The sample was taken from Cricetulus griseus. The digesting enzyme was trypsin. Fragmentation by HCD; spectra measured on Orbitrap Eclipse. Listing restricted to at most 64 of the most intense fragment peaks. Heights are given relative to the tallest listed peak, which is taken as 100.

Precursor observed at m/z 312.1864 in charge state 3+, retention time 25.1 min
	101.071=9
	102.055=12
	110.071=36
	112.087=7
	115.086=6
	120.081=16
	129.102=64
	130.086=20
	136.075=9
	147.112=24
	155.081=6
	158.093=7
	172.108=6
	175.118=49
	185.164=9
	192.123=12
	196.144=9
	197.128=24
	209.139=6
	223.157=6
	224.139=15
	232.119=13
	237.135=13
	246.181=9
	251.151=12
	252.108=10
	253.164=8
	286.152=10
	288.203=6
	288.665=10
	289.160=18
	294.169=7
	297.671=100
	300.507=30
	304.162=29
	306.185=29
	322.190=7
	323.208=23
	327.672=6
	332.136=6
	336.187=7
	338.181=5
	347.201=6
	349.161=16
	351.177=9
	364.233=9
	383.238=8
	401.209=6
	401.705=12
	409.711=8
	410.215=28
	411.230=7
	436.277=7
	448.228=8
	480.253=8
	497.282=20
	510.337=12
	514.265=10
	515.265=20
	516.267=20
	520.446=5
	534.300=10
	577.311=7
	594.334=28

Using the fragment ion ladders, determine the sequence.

The precursor at m/z 312.1864, charge 3+, has a neutral mass of 933.537 Da.

y series, reading in from the C-terminus, initial value water plus a proton (19.018):
y1 147.112: +128.094 = K
y2 246.181: +99.069 = V
y3 383.238: +137.057 = H
y4 497.282: +114.044 = N
y5 594.334: +97.052 = P
MH+ minus the last y ion: 340.21 = a gap of unknown composition

Partial sequence: <340.21>PNHVK.

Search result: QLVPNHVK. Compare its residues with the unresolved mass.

QLV accounts for the 340.21 gap (calc. 340.211).
Peptide mass: 933.540 Da (calculated).

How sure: firm
Fragment matches:
ion	m/z
a1	101.071
imm(H)	110.071
y1-H2O	129.102
y1-NH3	130.086
y1	147.112
y3++	192.123
b2-H2O	224.139
y2	246.181
y5-NH3++	289.160
y5++	297.671
precursor-H2O+++	306.185
b3-H2O	323.208
b6-H2O++	336.187
y6++	347.201
internal PNH	349.161
internal NHV	351.177
y3	383.238
internal VPNH	448.228
y4-NH3	480.253
y4	497.282
b5-H2O	534.300
y5-NH3	577.311
y5	594.334